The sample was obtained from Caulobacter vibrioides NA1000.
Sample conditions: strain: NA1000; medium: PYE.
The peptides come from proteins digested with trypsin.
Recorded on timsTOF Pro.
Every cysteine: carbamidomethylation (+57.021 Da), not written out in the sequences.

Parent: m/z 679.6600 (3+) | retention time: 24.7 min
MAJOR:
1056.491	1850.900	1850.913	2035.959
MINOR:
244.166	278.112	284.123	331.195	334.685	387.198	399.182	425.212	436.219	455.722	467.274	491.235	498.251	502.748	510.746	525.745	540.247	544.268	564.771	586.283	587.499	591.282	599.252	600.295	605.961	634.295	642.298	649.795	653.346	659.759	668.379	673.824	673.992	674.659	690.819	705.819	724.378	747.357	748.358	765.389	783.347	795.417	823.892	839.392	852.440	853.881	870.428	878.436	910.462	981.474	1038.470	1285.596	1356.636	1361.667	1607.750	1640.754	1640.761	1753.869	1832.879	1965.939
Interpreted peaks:
- y_2, 244.17
- y_3, 331.20
- y_6, 668.38
- y_6²⁺, 334.69
- y_8, 870.43
- y_10, 1056.49
- y_13, 1285.60
- y_14, 1356.64
- y_15²⁺, 747.36
- y_16, 1640.76
- y_17, 1753.87
- y_18, 1850.90
- y_19, 1965.94
- b_3, 284.12
- b_5, 544.27
- b_8, 839.39
- b_9²⁺, 455.72
- b_10, 981.47
- b_10²⁺, 491.24
- b_17²⁺, 853.88
- y_7-H2O, 765.39
- y_10-H2O, 1038.47
- y_12-NH3²⁺, 591.28
- y_13-H2O²⁺, 634.30
- y_18-H2O, 1832.88
- b_11-H2O²⁺, 510.75
- parent-NH3³⁺, 673.99
- SHLS internal, 425.21
Best hit: ADPLFHASAAGQ(deam)SDSHLSPK (0.98)
Mods: deamidation on Q12
Cleavages seen: 14 of 19
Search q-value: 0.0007
Precursor neutral mass: 2035.958 Da